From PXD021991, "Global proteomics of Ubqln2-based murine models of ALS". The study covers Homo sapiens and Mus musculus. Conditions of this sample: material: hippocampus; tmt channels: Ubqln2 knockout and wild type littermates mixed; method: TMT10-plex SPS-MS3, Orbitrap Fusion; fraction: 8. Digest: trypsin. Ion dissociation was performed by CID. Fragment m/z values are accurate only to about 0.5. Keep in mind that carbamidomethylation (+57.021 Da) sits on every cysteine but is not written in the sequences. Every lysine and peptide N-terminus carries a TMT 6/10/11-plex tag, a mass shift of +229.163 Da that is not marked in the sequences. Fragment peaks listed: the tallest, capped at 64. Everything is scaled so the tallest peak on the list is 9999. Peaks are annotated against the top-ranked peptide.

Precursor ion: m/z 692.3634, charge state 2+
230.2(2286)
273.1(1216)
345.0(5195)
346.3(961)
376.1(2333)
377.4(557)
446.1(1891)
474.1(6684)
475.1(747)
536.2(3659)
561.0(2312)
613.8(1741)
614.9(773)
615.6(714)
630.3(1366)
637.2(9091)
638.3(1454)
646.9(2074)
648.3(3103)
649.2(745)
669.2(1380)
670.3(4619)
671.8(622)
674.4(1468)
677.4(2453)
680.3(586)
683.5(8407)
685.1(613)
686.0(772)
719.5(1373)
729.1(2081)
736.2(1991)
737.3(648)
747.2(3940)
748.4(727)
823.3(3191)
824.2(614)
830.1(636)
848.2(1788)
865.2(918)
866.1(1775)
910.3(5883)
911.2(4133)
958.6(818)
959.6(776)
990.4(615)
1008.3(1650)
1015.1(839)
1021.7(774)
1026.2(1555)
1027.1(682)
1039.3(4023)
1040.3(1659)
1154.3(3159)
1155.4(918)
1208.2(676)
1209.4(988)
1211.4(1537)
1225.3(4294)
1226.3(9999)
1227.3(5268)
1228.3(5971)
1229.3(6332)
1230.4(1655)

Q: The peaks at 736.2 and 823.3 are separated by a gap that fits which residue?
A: The gap amounts to 87.1; the matching residue is serine (S) at residue mass 87.0.

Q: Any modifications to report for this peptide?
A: No, none.

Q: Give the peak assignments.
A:
376.1: y1 +K
536.2: y2 +C
637.2: y3 +T
736.2: y4 +V
823.3: y5 +S
910.3: y6 +S
1039.3: y7 +E
345.0: b1 +D
474.1: b2 +E
561.0: b3 +S
648.3: b4 +S
747.2: b5 +V
848.2: b6 +T
1008.3: b7 +C
830.1: b6-18
990.4: b7-18
446.1: a2
683.5: parent-18^2+
475.1: b2 iso1
638.3: y3 iso1
649.2: b4 iso1
737.3: y4 iso1
748.4: b5 iso1
824.2: y5 iso1
911.2: y6 iso1
1040.3: y7 iso1

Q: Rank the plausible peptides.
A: DESSVTCK, 0.99

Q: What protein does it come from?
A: Huntingtin (HTT, P42858, Homo sapiens), residues 817 to 824 (other genes whose proteins hold it: 1).

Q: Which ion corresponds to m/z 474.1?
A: At m/z 474.1: b2, corresponding to the first 2 residues (DE), charge 1+.